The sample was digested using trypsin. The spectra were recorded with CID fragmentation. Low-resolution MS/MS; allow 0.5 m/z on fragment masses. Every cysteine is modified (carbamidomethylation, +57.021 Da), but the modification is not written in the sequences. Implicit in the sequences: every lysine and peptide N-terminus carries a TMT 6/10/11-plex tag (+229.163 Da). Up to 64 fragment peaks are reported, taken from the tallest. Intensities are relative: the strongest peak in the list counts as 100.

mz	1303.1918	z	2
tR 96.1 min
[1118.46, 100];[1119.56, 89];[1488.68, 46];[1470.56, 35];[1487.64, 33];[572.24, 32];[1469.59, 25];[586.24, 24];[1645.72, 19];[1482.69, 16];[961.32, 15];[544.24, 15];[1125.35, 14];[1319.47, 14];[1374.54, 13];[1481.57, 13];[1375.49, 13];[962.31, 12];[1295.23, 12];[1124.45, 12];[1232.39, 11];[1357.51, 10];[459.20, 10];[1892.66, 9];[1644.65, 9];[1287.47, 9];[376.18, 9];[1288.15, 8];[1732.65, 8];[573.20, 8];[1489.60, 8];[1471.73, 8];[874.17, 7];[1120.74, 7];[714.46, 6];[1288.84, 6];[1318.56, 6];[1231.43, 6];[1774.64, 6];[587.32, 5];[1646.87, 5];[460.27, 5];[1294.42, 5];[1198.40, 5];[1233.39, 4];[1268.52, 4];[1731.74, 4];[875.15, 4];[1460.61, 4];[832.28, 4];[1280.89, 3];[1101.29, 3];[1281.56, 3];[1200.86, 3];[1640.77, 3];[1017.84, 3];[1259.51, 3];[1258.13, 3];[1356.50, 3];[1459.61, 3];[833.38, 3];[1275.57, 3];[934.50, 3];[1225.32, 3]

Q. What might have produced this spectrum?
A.
1. TQLPYEYYSLPFCQPIK [very high, 99%]

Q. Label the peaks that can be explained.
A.
1118.46	y7
1119.56	y7+i
1470.56	b10-17
1487.64	b10
572.24	b3
1469.59	b10-18
586.24	y3
961.32	b6
544.24	a3
1374.54	b9
1481.57	y10
1375.49	b9+i
1124.45	b7
1357.51	b9-17
459.20	b2
1644.65	y11
1287.47	b8
376.18	y1
573.20	b3+i
1471.73	b10-17+i
714.46	y4
1318.56	y9
1231.43	y8
587.32	y3+i
1731.74	b12
832.28	b5
1259.51	a8
1356.50	b9-18
1459.61	a10

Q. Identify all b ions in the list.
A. b2, b3, b5, b6, b7, b8, b9, b10 and b12.

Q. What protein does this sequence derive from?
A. Transmembrane 9 superfamily member 4 (Tm9sf4, Q8BH24), residues 52 to 68.

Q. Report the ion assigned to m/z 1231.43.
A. The ion observed at m/z 1231.43 is y8. It represents the last 8 residues (LPFCQPIK), charge 1+.